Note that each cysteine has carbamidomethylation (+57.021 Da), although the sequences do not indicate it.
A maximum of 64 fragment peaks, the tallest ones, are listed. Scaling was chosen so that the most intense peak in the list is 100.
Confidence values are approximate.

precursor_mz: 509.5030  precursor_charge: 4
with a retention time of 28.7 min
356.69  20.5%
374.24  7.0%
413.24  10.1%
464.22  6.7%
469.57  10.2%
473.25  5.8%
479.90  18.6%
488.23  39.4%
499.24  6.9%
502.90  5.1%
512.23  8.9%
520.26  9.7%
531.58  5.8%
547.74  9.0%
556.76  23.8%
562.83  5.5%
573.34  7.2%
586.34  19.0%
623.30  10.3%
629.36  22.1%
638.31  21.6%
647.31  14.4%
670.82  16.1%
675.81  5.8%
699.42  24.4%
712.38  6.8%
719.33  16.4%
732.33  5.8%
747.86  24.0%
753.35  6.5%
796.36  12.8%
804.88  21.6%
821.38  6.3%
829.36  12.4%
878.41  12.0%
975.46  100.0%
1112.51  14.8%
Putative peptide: EAIINGPDIHPGATHYSDK
Match confidence: firm, 99%
Modifications: none
Chemical formula: C89H135N25O30
Calculated mass: 2033.9807 Da
Mass error: +1.1 ppm
Explained intensity: 56%
Cleavages seen: 9 of 18
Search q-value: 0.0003
Precursor neutral mass: 2033.983 Da
Annotated peaks:
356.69  20.5% ?
374.24  7.0% ?
413.24  10.1% ?
464.22  6.7% ?
469.57  10.2% ?
473.25  5.8% ?
479.90  18.6% y(13)^3
488.23  39.4% y(9)^2
499.24  6.9% ?
502.90  5.1% ?
512.23  8.9% y(4)
520.26  9.7% ?
531.58  5.8% ?
547.74  9.0% ?
556.76  23.8% y(10)^2
562.83  5.5% ?
573.34  7.2% ?
586.34  19.0% ?
623.30  10.3% ?
629.36  22.1% ?
638.31  21.6% ?
647.31  14.4% ?
670.82  16.1% y(12)^2
675.81  5.8% ?
699.42  24.4% ?
712.38  6.8% ?
719.33  16.4% y(13)^2
732.33  5.8% y(6)-H2O
747.86  24.0% y(14)^2
753.35  6.5% ?
796.36  12.8% y(15)-NH3^2
804.88  21.6% y(15)^2
821.38  6.3% y(7)
829.36  12.4% ?
878.41  12.0% y(8)
975.46  100.0% y(9)
1112.51  14.8% y(10)

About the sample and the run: Sample: Arabidopsis thaliana. Experimental condition: strain: Col-0; time: 2.5 weeks growth; medium: soil, 16 hour photoperiod. Digested with trypsin. The peptides were measured on Q Exactive.